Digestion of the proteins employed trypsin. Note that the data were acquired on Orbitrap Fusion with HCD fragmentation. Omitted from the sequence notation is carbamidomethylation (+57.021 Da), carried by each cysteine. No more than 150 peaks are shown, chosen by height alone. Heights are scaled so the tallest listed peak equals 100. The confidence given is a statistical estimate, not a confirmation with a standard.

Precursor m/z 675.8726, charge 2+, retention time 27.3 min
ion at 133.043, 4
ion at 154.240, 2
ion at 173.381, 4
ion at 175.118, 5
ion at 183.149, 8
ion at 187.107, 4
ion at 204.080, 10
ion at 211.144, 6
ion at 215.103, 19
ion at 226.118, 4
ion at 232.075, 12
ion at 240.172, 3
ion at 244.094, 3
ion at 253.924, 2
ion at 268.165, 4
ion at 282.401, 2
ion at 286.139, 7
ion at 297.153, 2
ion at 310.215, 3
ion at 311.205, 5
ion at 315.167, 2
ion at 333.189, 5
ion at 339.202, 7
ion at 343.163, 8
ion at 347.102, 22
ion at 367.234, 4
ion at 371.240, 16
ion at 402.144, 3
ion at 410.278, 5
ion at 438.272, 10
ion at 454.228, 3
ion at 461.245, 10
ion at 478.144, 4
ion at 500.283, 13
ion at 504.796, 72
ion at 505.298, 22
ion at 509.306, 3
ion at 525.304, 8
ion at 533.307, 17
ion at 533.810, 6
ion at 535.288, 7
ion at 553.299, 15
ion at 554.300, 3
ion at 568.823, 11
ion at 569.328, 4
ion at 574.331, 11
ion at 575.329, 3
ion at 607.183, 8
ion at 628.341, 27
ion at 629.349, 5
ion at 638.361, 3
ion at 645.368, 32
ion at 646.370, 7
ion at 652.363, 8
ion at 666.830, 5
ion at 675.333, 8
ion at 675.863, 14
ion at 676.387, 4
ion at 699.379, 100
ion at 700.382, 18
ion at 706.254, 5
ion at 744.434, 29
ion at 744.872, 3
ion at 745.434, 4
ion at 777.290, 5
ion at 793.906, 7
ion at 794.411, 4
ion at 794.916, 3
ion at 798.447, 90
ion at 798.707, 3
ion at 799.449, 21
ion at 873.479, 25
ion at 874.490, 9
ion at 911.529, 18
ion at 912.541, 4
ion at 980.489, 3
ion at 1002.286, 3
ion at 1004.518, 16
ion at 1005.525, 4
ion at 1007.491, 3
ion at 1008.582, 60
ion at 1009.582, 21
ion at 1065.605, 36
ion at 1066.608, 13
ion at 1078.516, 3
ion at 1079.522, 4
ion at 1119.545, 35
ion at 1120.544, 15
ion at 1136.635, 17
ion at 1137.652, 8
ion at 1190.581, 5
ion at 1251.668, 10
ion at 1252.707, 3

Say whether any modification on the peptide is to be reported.
None to report.

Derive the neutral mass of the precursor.
Using (m/z − 1.00728) × 2, the mass is 1349.731 Da.

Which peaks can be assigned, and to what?
175.118 y1 +R; 371.240 y3 +PV; 500.283 y4 +E; 628.341 y5 +Q; 699.379 y6 +A; 798.447 y7 +V; 911.529 y8 +I; 1008.582 y9 +P; 504.796 y9²⁺; 1065.605 y10 +G; 533.307 y10²⁺; 1136.635 y11 +A; 568.823 y11²⁺; 1251.668 y12 +D; 215.103 b2 +VD; 286.139 b3 +A; 343.163 b4 +G; 553.299 b6 +PI; 652.363 b7 +V; 535.288 b6-H2O; 187.107 a2; 315.167 a4; 525.304 a6; 183.149 int(PI-CO); 211.144 int(PI); 226.118 int(AGP); 244.094 int(DAG); 268.165 int(GPI); 310.215 int(PIV); 339.202 int(AGPI); 367.234 int(GPIV); 454.228 int(QEPV); 509.306 int(PIVAQ); 505.298 y9²⁺+i; 533.810 y10²⁺+i; 554.300 b6+i; 569.328 y11²⁺+i; 629.349 y5+i; 700.382 y6+i; 799.449 y7+i; 1009.582 y9+i; 1066.608 y10+i

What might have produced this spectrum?
1. VDAGPIVAQEPVR (confidence 99%)